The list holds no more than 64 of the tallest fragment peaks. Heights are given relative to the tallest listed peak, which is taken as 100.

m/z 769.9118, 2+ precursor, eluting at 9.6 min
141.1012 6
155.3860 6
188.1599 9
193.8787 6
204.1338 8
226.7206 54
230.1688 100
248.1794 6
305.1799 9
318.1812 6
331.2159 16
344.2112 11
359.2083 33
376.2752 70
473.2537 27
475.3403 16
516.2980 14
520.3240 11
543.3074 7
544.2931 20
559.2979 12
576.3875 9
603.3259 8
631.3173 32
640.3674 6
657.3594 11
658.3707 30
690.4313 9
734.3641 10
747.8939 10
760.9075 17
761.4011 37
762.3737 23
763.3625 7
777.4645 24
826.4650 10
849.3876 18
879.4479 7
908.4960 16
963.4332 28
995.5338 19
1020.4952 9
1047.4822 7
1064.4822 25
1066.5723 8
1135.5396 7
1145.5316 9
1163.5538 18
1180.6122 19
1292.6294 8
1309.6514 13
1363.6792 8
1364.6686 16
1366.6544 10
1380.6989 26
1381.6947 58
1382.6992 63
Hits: {"[+229.1629]-ENASMSNTVK[+229.1629]": "99%"}
Calculated mass: 1537.8176 Da | Precursor error: -5.5 ppm | Share of listed intensity explained: 58% | Bond coverage: 9 of 9 | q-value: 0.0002 | Protein match: At4g15545-like C-terminal domain-containing protein (AXX17_At4g18180, A0A178V5U8) | Protein positions: 110-119 | Taxon: Arabidopsis thaliana | Observed mass: 1537.809 Da | Residues whose order the peaks leave open: none
Annotated peaks:
141.1012 6 none
155.3860 6 none
188.1599 9 none
193.8787 6 none
204.1338 8 none
226.7206 54 none
230.1688 100 whole tag
248.1794 6 none
305.1799 9 none
318.1812 6 none
331.2159 16 a1+
344.2112 11 none
359.2083 33 b1+
376.2752 70 y1+
473.2537 27 b2+
475.3403 16 y2+
516.2980 14 a3+
520.3240 11 none
543.3074 7 none
544.2931 20 b3+
559.2979 12 none
576.3875 9 y3+
603.3259 8 a4+
631.3173 32 b4+
640.3674 6 none
657.3594 11 none
658.3707 30 none
690.4313 9 y4+
734.3641 10 a5+
747.8939 10 none
760.9075 17 precursor-H2O++
761.4011 37 precursor-NH3++
762.3737 23 b5+
763.3625 7 none
777.4645 24 y5+
826.4650 10 none
849.3876 18 b6+
879.4479 7 none
908.4960 16 y6+
963.4332 28 b7+
995.5338 19 y7+
1020.4952 9 none
1047.4822 7 none
1064.4822 25 b8+
1066.5723 8 y8+
1135.5396 7 none
1145.5316 9 b9-H2O+
1163.5538 18 b9+
1180.6122 19 y9+
1292.6294 8 none
1309.6514 13 none
1363.6792 8 none
1364.6686 16 none
1366.6544 10 none
1380.6989 26 none
1381.6947 58 none
1382.6992 63 none

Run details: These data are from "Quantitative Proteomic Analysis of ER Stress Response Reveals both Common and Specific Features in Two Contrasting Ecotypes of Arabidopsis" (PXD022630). Taxonomy: Arabidopsis thaliana. The study compares the proteome response to endoplasmic reticulum stress, induced by tunicamycin, in seedlings of two Arabidopsis ecotypes (Col and Ler) differing in stress sensitivity, with a bzip28 bzip60 double mutant in the Col background as a further control. Untreated and treated seedlings were analysed in three biological replicates using TMT isobaric labelling, so each run holds a mix of conditions. Recorded for this sample: material: whole seedlings. Proteins were subjected to digestion with trypsin. The peptide ions were fragmented by HCD; the mass spectrometer was Q Exactive.